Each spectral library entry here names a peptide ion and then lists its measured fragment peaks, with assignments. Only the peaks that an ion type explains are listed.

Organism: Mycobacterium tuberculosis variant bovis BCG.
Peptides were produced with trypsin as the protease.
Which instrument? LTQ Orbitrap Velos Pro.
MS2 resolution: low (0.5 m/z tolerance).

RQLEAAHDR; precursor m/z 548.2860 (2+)
175.04   23.2 "y1"; 427.26   3.4 "y3"; 461.29   25.0 "b8^2 or y8-H2O^2"; 470.33   5.9 "y8^2"; 498.33   3.1 "y4"
527.33   25.8 "b4"; 528.22   2.4 "b4 iso1"; 539.60   100.0 "parent-H2O^2"; 569.26   15.7 "y5"; 570.30   7.3 "y5 iso1"
598.32   4.6 "b5"; 669.42   11.5 "b6"; 670.45   5.4 "b6 iso1"; 698.37   4.5 "y6"; 811.44   8.6 "y7"
812.51   2.4 "y7 iso1"; 904.51   8.1 "b8-NH3"; 905.45   3.7 "b8-NH3 iso1"; 921.44   79.9 "b8"; 922.46   37.3 "b8 iso1"
939.51   21.0 "y8"; 940.51   6.3 "y8 iso1"
Conf.: 0.99

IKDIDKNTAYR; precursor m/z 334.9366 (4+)
175.13   25.9 "y1"; 321.23   59.0 "y2-NH3"; 338.22   12.9 "y2"; 402.76   72.3 "y10-H2O^3"; 408.79   69.2 "y10^3"
434.48   22.2 "y7^2"; 455.95   45.0 "b8-H2O^2"; 464.91   100.0 "b8^2"
Conf.: 0.99

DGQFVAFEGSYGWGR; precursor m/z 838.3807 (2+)
301.12   3.9 "b3"; 418.26   8.0 "y3"; 448.19   14.8 "b4"; 475.29   25.8 "y4"; 519.33   4.3 "a5"
530.31   5.3 "b5-NH3"; 547.29   17.3 "b5"; 600.40   5.7 "b6-H2O"; 601.35   8.9 "b6-NH3"; 618.33   17.0 "b6"
638.39   21.3 "y5"; 725.41   33.4 "y6"; 747.39   5.0 "b7-H2O"; 748.34   5.8 "b7-NH3"; 764.55   5.5 "y7-H2O"
765.43   21.7 "b7"; 766.50   5.3 "b7 iso1"; 782.43   60.1 "y7"; 783.44   10.8 "y7 iso1"; 876.49   5.9 "b8-H2O"
894.46   26.7 "b8"; 895.51   4.6 "b8 iso1"; 911.45   43.2 "y8"; 912.49   9.3 "y8 iso1"; 951.44   9.6 "b9"
1020.48   4.7 "b10-H2O"; 1038.48   12.7 "b10"; 1058.53   64.9 "y9"; 1059.53   15.6 "y9 iso1"; 1111.59   6.8 "y10-H2O"
1129.59   100.0 "y10"; 1130.55   28.8 "y10 iso1"; 1183.57   13.7 "b11-H2O"; 1201.52   5.8 "b11"; 1228.65   21.4 "y11"
1229.68   8.9 "y11 iso1"; 1258.64   8.2 "b12"; 1375.68   10.1 "y12"; 1376.75   4.2 "y12 iso1"; 1426.64   4.5 "b13-H2O"
1444.67   15.3 "b13"; 1445.71   11.6 "b13 iso1"
Conf.: 0.99

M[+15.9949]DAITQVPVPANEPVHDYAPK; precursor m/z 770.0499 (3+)
263.05   5.1 "b2"; 334.14   13.8 "b3"; 419.24   4.2 "a4"; 447.24   7.6 "b4"; 448.27   1.7 "b4 iso1"
478.37   3.8 "y4"; 548.27   2.4 "b5"; 593.33   1.9 "y5"; 669.53   78.0 "y12^2"; 676.39   5.5 "b6"
677.37   2.1 "b6 iso1"; 719.04   2.3 "y13^2"; 730.27   2.5 "y6"; 757.44   5.2 "b7-H2O"; 758.53   8.5 "y14-H2O^2 or b7-NH3"
817.18   29.4 "y15^2"; 872.34   9.3 "b8"; 881.19   14.3 "y16^2"; 926.59   4.8 "y8"; 927.57   2.0 "y8 iso1"
931.74   100.0 "y17^2"; 971.52   2.4 "b9"; 988.26   34.7 "y18^2"; 1023.84   8.9 "y19^2"; 1169.64   1.5 "y10"
1337.69   5.3 "y12"; 1338.76   4.2 "y12 iso1"
Conf.: 0.99